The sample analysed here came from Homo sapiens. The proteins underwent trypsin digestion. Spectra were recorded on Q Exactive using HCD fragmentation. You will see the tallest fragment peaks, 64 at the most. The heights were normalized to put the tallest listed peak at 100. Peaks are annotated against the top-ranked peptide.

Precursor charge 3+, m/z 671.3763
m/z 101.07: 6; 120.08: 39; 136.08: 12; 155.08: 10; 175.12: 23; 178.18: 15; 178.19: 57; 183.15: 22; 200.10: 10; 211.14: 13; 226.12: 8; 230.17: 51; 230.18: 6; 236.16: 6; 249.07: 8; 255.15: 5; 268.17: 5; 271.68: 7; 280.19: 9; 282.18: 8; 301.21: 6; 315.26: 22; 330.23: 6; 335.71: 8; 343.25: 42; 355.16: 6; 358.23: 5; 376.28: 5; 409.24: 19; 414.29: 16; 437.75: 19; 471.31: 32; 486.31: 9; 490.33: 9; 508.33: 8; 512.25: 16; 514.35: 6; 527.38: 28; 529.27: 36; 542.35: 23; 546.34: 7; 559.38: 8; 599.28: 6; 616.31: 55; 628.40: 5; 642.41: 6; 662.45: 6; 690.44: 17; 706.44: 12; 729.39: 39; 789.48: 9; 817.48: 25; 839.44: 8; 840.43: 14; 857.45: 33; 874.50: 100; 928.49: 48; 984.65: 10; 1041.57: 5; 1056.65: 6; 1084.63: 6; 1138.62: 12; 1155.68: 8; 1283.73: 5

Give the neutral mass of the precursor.
Multiplying (m/z − 1.00728) by 3 gives a neutral mass of 2011.107 Da.

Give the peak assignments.
101.07 is immonium Q, 120.08 is immonium F, 155.08 is int GP, 175.12 is y(1), 183.15 is int PL-CO, 200.10 is int QA, 211.14 is int PL, 226.12 is int PQ, 230.17 is intact tag, 268.17 is int GPL, 282.18 is int PLA, 315.26 is a(1), 343.25 is b(1), 355.16 is int PQE, 471.31 is b(2), 512.25 is y(4)-NH3, 514.35 is a(3), 529.27 is y(4), 542.35 is b(3), 599.28 is y(5)-NH3, 616.31 is y(5), 729.39 is y(6), 789.48 is a(5), 817.48 is b(5), 839.44 is y(7)-H2O, 840.43 is y(7)-NH3, 857.45 is y(7), 874.50 is b(6), 928.49 is y(8), 1041.57 is y(9), 1056.65 is a(8), 1084.63 is b(8), 1138.62 is y(10), 1155.68 is b(9), 1283.73 is b(10)

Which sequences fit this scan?
[TMT6plex]-IQAQFGPLAQLSPQER (prob. 99%)

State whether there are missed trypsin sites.
No, none.

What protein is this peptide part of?
Signal transducer and activator of transcription 5B (STAT5B, P51692), residues 182 to 197.

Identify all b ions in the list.
b1, b2, b3, b5, b6, b8, b9 and b10.